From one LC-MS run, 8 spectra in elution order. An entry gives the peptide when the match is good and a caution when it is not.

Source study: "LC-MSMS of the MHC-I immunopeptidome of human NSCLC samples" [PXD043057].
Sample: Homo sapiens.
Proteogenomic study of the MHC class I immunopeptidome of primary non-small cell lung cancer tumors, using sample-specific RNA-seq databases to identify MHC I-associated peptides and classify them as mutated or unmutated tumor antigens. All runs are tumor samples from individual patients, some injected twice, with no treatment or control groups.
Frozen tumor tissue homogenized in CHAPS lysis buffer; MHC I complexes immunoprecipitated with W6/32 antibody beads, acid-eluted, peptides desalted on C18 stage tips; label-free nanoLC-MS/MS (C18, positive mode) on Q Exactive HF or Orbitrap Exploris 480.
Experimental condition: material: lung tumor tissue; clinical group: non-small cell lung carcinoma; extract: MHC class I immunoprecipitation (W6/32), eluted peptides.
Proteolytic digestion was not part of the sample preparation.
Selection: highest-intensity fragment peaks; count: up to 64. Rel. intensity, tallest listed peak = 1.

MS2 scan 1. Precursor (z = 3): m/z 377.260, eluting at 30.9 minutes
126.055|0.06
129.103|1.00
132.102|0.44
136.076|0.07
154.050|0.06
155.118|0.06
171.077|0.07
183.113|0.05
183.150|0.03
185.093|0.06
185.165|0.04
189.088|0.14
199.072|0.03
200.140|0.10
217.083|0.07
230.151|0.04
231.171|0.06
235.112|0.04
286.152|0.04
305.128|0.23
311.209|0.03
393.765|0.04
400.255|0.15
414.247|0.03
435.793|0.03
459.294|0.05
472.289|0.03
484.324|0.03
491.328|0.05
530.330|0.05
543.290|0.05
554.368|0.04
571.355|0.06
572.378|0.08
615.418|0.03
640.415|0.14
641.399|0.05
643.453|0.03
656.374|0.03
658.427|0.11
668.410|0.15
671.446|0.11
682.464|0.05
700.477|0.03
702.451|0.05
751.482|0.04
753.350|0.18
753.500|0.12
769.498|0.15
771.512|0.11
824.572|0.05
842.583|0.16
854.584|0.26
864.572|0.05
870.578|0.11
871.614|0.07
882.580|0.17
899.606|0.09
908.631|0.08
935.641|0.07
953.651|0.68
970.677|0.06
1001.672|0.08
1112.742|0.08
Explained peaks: 132.10 -> y(1); 183.11 -> b(2)-NH3; 200.14 -> b(2); 231.17 -> y(2); 311.21 -> b(3)-NH3; 393.77 -> b(7)^2+; 459.29 -> internal KTTK; 491.33 -> b(9)-NH3^2+; 530.33 -> b(5); 640.42 -> b(6)-H2O; 641.40 -> b(6)-NH3; 658.43 -> b(6); 769.50 -> b(7)-NH3; 871.61 -> a(8); 882.58 -> b(8)-NH3; 899.61 -> b(8); 1001.67 -> y(9)
Likeliest peptide: KAKTTKKIVL
Conf.: confident
Modified residues: none; Chemical formula: C52H100N14O13

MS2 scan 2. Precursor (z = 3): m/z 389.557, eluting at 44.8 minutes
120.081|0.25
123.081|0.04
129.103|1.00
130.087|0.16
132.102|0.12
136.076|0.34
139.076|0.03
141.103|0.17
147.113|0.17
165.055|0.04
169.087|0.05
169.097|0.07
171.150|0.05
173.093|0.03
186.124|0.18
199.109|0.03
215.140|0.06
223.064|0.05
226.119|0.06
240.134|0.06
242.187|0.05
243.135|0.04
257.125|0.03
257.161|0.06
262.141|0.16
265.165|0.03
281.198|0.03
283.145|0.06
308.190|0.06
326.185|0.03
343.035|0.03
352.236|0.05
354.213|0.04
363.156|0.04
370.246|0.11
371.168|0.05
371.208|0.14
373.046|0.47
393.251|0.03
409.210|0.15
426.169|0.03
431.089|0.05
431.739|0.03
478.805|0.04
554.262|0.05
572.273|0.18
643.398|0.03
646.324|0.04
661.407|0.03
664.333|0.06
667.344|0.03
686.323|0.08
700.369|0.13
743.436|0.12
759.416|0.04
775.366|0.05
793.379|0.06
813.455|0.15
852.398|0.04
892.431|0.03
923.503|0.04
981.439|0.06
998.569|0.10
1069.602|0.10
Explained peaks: 120.08 -> imm F; 129.10 -> y(1)-H2O; 130.09 -> y(1)-NH3; 136.08 -> imm Y; 141.10 -> a(2); 147.11 -> y(1); 169.10 -> b(2); 226.12 -> b(3); 257.16 -> internal AGK; 262.14 -> y(2); 354.21 -> b(4); 370.25 -> internal AGKL; 409.21 -> y(3); 426.17 -> internal YFD; 554.26 -> y(4)-H2O; 572.27 -> y(4); 700.37 -> y(5); 813.46 -> y(6); 998.57 -> y(8); 1069.60 -> y(9)
Likeliest peptide: PAGKLKYFDK
Conf.: confident
Modified residues: none; Chemical formula: C56H87N13O14

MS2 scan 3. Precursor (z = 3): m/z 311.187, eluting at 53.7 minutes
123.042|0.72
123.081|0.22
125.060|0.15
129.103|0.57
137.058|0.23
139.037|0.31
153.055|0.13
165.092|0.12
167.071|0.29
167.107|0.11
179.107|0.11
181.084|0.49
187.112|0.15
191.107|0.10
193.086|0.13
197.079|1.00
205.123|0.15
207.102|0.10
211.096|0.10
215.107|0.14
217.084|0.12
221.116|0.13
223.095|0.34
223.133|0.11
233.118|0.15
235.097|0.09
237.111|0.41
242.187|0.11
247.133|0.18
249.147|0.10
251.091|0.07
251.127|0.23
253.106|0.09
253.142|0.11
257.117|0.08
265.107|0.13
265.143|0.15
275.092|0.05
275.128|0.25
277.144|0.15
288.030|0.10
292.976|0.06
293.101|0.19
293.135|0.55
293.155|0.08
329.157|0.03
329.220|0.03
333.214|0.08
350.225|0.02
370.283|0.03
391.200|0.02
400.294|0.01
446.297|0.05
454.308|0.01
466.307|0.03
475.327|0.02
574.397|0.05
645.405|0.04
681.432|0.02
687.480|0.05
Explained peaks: 167.11 -> y(3)^2+; 217.08 -> a(2); 333.21 -> y(3); 446.30 -> y(4); 574.40 -> y(5); 687.48 -> y(6)
Likeliest peptide: DELKLKSV
Conf.: tentative
Other contenders: DEKLIKSV, doubtful
Different peptides fit this precursor.

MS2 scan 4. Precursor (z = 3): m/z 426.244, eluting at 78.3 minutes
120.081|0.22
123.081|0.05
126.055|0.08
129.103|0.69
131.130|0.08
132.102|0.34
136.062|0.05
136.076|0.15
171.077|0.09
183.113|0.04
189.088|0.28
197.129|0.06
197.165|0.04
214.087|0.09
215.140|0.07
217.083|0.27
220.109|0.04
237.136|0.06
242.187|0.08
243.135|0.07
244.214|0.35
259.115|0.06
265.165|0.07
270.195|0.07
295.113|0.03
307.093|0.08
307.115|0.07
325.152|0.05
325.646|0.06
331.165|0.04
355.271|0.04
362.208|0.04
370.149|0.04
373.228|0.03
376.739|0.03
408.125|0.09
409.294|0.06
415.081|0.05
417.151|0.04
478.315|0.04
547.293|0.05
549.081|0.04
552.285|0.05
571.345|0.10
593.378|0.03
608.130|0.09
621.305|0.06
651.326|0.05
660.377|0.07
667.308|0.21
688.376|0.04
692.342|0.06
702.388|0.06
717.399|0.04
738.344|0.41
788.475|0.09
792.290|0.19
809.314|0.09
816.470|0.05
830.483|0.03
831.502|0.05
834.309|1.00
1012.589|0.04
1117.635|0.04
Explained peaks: 132.10 -> y(1); 189.09 -> a(2); 217.08 -> b(2); 571.35 -> b(5); 688.38 -> y(6)-H2O; 702.39 -> b(6); 830.48 -> b(7)
Likeliest peptide: SEIKIMKSEVL
Conf.: confident
Modified residues: none; Chemical formula: C56H101N13O18S

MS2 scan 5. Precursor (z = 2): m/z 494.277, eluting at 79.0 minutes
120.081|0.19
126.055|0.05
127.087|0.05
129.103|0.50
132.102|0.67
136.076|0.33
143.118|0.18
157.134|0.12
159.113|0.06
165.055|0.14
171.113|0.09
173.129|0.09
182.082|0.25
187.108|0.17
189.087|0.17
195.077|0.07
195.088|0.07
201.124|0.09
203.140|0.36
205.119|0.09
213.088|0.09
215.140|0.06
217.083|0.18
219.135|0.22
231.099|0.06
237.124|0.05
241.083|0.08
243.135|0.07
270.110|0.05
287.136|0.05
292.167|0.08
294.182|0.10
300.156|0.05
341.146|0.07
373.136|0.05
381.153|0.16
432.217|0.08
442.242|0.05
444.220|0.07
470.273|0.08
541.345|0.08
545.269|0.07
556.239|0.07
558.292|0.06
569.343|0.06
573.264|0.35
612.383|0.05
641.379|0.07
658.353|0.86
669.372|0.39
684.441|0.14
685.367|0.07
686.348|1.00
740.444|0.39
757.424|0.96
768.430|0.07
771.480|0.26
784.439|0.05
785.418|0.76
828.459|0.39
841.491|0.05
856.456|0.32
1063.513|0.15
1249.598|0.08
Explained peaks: 132.10 -> y(1); 189.09 -> a(2); 203.14 -> y(2); 217.08 -> b(2); 270.11 -> b(3)-H2O; 287.14 -> b(5)^2+; 444.22 -> b(4); 470.27 -> internal AREL; 545.27 -> a(5); 556.24 -> b(5)-NH3; 573.26 -> b(5); 658.35 -> a(6); 686.35 -> b(6); 757.42 -> a(7); 771.48 -> y(7); 785.42 -> b(7); 828.46 -> a(8); 856.46 -> b(8)
Likeliest peptide: SEARELVAL
Conf.: confident
Modified residues: none; Chemical formula: C42H74N12O15

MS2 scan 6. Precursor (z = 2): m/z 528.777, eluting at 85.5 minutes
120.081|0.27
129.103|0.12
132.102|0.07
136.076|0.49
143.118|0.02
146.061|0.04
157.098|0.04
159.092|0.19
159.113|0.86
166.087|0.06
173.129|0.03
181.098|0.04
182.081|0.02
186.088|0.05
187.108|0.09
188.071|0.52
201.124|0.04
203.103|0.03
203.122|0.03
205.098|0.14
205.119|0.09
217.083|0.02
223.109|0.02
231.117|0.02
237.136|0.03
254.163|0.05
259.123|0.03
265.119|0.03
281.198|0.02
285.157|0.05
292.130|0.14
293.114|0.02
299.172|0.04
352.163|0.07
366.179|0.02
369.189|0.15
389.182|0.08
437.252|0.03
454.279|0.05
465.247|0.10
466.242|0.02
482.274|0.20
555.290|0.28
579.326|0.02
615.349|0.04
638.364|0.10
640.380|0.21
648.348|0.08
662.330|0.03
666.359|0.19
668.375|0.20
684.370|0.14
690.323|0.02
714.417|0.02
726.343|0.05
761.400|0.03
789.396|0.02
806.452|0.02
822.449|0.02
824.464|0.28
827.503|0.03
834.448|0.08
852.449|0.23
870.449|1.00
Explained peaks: 159.09 -> imm W; 159.11 -> a(2); 187.11 -> b(2); 205.10 -> y(1); 254.16 -> internal PR; 292.13 -> y(2); 369.19 -> internal PRD; 389.18 -> y(3); 482.27 -> internal PRDL; 555.29 -> b(5); 579.33 -> internal PRDLP; 640.38 -> a(6); 666.36 -> internal PRDLPS; 668.38 -> b(6); 834.45 -> b(8)-H2O; 870.45 -> y(7)
Likeliest peptide: SVPRDLPSW
Conf.: confident
Modified residues: none; Chemical formula: C48H73N13O14

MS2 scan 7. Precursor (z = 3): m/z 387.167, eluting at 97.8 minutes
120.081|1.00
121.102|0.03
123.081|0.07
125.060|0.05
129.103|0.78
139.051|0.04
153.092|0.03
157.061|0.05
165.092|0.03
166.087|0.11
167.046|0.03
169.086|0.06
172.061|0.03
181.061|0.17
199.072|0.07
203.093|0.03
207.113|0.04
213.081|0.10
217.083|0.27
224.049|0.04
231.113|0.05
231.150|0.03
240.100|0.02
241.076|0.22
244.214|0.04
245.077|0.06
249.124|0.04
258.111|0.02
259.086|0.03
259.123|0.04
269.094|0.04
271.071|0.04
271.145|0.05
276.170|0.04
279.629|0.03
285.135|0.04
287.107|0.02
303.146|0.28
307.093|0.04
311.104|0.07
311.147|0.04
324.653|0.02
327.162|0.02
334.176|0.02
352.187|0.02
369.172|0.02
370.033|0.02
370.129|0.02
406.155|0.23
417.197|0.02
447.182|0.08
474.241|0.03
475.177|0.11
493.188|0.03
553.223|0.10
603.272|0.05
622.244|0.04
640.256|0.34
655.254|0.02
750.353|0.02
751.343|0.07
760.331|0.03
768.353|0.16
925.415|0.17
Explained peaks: 120.08 -> imm F; 166.09 -> y(1); 213.08 -> internal CH-CO; 217.08 -> a(2); 241.08 -> internal CH; 245.08 -> b(2); 276.17 -> internal FK; 285.14 -> y(2)-H2O; 303.15 -> y(2); 406.16 -> y(3); 475.18 -> internal SFCH; 553.22 -> y(4); 622.24 -> y(5)-H2O; 640.26 -> y(5); 768.35 -> y(6)
Likeliest peptide: DEFKSFCHF
Conf.: confident
Modified residues: none; Chemical formula: C54H70N12O15S

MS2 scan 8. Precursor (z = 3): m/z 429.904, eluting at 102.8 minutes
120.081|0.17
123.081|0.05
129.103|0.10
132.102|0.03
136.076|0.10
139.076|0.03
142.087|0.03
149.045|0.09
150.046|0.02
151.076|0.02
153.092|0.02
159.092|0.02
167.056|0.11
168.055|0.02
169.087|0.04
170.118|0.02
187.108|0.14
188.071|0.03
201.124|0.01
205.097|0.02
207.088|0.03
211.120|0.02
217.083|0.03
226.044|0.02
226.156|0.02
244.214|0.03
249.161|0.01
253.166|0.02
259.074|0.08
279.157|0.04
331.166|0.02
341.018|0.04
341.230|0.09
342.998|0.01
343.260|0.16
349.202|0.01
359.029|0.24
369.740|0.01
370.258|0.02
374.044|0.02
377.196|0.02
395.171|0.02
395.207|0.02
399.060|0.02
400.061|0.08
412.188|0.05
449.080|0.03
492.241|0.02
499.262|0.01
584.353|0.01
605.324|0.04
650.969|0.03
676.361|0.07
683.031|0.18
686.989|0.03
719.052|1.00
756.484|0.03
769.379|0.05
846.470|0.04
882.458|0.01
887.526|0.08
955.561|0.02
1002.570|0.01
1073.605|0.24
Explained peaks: 159.09 -> imm W; 187.11 -> a(2); 205.10 -> y(1); 492.24 -> y(3); 499.26 -> b(5); 605.32 -> y(4); 676.36 -> y(5); 846.47 -> y(7); 1002.57 -> y(8); 1073.61 -> y(9)
Likeliest peptide: DVARGIAIRMW
Conf.: fairly confident
Modified residues: none; Chemical formula: C57H94N18O14S